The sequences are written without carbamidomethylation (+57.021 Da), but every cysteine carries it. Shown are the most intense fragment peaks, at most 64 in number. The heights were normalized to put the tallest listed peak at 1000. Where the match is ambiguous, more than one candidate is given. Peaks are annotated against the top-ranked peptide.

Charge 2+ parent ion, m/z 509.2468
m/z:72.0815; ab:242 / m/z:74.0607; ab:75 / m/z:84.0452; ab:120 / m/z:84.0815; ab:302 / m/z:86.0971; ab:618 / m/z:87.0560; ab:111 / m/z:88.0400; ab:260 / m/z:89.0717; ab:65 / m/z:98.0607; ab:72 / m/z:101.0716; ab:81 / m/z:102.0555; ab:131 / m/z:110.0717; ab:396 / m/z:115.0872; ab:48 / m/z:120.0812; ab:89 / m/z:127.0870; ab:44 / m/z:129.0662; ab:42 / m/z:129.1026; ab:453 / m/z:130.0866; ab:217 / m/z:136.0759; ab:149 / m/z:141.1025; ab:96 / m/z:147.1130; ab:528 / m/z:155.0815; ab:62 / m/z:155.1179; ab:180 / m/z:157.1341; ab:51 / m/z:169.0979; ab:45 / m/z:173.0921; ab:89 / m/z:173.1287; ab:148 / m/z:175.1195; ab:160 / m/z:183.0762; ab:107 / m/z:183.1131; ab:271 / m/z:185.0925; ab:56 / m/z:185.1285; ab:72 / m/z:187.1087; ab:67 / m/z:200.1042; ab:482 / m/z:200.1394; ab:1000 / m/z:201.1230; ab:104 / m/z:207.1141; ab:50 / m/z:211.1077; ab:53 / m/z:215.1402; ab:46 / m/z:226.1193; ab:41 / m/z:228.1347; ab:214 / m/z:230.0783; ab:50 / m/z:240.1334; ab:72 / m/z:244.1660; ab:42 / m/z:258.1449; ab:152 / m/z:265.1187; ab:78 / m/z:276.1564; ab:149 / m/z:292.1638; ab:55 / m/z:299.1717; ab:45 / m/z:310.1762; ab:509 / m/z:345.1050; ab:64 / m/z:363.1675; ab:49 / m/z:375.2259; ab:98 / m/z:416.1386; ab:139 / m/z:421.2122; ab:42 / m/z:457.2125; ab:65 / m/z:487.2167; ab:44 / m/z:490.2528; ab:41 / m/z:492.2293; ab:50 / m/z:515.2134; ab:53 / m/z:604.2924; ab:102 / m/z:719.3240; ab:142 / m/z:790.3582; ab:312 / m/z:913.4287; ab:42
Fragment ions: y1 +K at 147.1130 | y2 +E at 276.1564 | y3 +V at 375.2259 | y4 +D at 490.2528 | y5 +N at 604.2924 | y6 +D at 719.3240 | y7 +A at 790.3582 | b2 +NL at 228.1347 | b3 +A at 299.1717 | y1-H2O at 129.1026 | y1-NH3 at 130.0866 | y2-H2O at 258.1449 | b2-NH3 at 211.1077 | a1 at 87.0560 | a2 at 200.1394 | internal LA-CO at 157.1341 | internal LA at 185.1285 | internal DN at 230.0783 | internal DND at 345.1050 | internal ADND at 416.1386 | imm V at 72.0815 | imm E-H2O at 84.0452 | imm K-NH3 at 84.0815 | imm L/I at 86.0971 | imm D at 88.0400 | imm E at 102.0555
Peptide call: NLADNDVEK
Confidence: 99%
Other possibilities: none
Calculated monoisotopic mass: 1016.4775 Da | Matched intensity: 58% | Bond coverage: 7 of 8 | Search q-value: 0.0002 | Neutral mass: 1016.479 Da | Order taken from the database: N1-L2

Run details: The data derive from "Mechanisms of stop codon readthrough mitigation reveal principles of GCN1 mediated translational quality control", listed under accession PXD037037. The study covers Caenorhabditis elegans and Homo sapiens. Protein cleavage by trypsin. Spectra from Q Exactive HF, fragmentation method HCD.